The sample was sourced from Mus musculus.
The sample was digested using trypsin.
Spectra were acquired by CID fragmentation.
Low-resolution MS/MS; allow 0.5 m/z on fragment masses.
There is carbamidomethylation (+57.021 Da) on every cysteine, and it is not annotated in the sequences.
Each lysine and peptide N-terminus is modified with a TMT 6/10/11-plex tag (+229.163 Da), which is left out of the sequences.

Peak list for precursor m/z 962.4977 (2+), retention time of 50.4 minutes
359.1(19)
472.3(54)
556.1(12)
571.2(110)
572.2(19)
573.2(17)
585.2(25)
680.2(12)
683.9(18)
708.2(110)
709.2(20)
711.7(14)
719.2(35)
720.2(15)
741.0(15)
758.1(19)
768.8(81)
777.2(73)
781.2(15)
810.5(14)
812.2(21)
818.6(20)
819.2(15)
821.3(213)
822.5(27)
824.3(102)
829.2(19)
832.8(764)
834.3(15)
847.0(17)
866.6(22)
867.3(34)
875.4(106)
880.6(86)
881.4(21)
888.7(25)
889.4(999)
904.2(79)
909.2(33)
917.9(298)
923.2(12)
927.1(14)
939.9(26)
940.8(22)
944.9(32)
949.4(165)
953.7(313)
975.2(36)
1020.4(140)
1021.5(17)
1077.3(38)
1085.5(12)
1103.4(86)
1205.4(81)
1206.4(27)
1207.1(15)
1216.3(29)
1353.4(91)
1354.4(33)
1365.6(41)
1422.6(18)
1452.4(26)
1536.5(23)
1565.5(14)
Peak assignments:
b14++ 889.4
b13++ 832.8
precursor-H2O++ 953.7
b15++ 917.9
b5 821.3
b6 949.4
b7 1020.4
b3 571.2
b4 708.2
y13 1353.4
y11 1103.4
b9 1205.4
b12++ 768.8
y9 904.2
b2 472.3
b10 1365.6
b8 1077.3
y10 975.2
y7 719.2
y13 M+1 1354.4
y12 1216.3
b5 M+1 822.5
b9 M+1 1206.4
y14 1452.4
b12 1536.5
b4 M+1 709.2
b3 M+1 572.2
b7 M+1 1021.5
y7 M+1 720.2
Best candidate: EIVHIQAGQCGNQIGA (prob. 50%); or EIVHLQAGQCGNQIGA (prob. 50%)
Neutral mass: 1922.981 Da